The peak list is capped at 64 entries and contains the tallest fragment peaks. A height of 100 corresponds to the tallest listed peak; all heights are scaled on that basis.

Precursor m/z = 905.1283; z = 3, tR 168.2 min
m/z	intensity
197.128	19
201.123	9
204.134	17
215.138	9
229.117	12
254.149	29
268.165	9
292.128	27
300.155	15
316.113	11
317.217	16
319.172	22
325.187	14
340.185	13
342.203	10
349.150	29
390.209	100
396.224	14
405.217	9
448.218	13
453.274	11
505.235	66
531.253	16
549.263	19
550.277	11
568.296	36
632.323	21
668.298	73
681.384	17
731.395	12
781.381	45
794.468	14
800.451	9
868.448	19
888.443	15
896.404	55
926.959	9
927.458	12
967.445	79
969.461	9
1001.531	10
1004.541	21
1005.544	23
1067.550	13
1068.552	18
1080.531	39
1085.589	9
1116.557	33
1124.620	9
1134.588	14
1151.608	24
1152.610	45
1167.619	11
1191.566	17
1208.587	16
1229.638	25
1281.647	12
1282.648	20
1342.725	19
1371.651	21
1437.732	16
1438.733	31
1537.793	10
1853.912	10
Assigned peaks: 319.17 (y3), 390.21 (y4), 505.24 (y5), 668.30 (y6), 781.38 (y7), 896.40 (y8), 967.45 (y9), 1080.53 (y10), 1208.59 (y11), 1371.65 (y12), 349.15 (b3), 448.22 (b4), 549.26 (b5), 888.44 (b8), 1001.53 (b9), 1116.56 (b10), 1229.64 (b11), 1342.73 (b12), 1191.57 (y11-NH3), 531.25 (b5-H2O), 201.12 (internal-VT), 229.12 (internal-ID), 292.13 (internal-YQ), 300.16 (internal-LAD), 340.19 (internal-PLE), 342.20 (internal-IDI), 568.30 (internal-PLEID), 681.38 (internal-PLEIDI)
Peptide call: YGQVTPLEIDILYQLADLYN[Deamidated]ASGR (99%)
Mods: deamidation on N20
Theoretical neutral mass: 2712.3647 Da
Intensity explained: 60%
Source protein: Electrogenic aspartate/glutamate antiporter SLC25A12, mitochondrial (Slc25a12, Q8BH59)
Precursor neutral mass: 2712.363 Da
Order not fixed by the main ion series: Y1-Q3, P6-E8, S22-R24

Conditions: Material from Mus musculus was analysed. Sample details: genotype: wild type. The enzyme used for digestion was trypsin. Spectra were acquired by HCD fragmentation; the instrument was Q Exactive Plus.